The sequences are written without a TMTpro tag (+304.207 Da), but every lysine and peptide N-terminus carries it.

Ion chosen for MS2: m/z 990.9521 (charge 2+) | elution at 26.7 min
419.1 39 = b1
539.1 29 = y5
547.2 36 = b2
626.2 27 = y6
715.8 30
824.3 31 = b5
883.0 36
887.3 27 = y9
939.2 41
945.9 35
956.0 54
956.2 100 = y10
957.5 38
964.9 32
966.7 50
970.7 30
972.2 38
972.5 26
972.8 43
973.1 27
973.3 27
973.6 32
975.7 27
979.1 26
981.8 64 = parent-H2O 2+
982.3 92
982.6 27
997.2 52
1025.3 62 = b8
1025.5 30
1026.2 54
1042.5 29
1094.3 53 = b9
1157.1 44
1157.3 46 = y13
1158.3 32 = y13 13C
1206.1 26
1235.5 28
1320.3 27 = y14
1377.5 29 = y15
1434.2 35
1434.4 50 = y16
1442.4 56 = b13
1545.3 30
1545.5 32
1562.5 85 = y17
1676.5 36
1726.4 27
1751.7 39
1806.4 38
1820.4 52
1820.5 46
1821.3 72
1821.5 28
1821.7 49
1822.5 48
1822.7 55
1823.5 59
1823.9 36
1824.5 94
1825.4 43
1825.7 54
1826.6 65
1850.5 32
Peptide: NQGGYGGSS(-h2o)SSSSYGSGR (more likely than not) or NQGGYGGSSSS(-h2o)SSYGSGR (less likely) or NQGGYGGSSSSS(-h2o)SYGSGR (less likely) or NQGGYGGSSS(-h2o)SSSYGSGR (less likely)
The peaks do not settle the modification site.

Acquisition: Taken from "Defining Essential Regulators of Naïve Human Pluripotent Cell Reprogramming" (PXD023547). Sample organism: Homo sapiens. The study identifies regulators of human primed-to-naïve pluripotent stem cell reprogramming using a genome-wide CRISPR screen. The mass spectrometry part uses qPLEX-RIME to compare chromatin-bound interactors of the PRC1.3 subunit PCGF3 in primed cells, primed cells after 48 hours in 5i/L/A reprogramming medium, naïve cells and primed cells lacking PCGF3/5, multiplexed with TMT 16-plex. Sample details: material: pluripotent stem cell chromatin; extract: anti-PCGF3+5 chromatin immunoprecipitation (RIME). The digesting enzyme was trypsin. Which instrument and fragmentation? Orbitrap Fusion Lumos and CID. Fragments were measured at unit resolution, so match them within 0.5 m/z.